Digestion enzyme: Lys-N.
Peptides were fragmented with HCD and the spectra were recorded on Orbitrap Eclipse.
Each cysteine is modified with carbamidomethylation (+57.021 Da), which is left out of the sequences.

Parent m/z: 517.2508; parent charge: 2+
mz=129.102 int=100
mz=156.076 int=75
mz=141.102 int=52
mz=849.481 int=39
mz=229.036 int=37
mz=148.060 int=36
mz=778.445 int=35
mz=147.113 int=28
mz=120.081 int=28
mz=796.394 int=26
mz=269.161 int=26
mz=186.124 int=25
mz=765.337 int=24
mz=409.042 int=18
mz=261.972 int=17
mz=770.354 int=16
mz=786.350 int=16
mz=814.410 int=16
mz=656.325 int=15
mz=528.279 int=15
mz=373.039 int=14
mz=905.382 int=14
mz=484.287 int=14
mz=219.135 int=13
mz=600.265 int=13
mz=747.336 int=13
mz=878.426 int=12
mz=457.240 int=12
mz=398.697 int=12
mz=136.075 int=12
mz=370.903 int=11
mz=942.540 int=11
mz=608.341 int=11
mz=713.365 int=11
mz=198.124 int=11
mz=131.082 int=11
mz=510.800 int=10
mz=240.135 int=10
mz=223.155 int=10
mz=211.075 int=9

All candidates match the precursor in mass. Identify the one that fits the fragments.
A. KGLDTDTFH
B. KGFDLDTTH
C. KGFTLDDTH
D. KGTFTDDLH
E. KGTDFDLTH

KGTFTDDLH (D).

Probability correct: 99%
Explained peaks:
| m/z | ion |
|---|---|
| 156.076 | y1 |
| 120.081 | immonium F |
| 269.161 | y2 |
| 186.124 | b2 |
| 765.337 | b7 |
| 905.382 | y8 |
| 600.265 | y5 |
| 747.336 | y6 |
| 878.426 | b8 |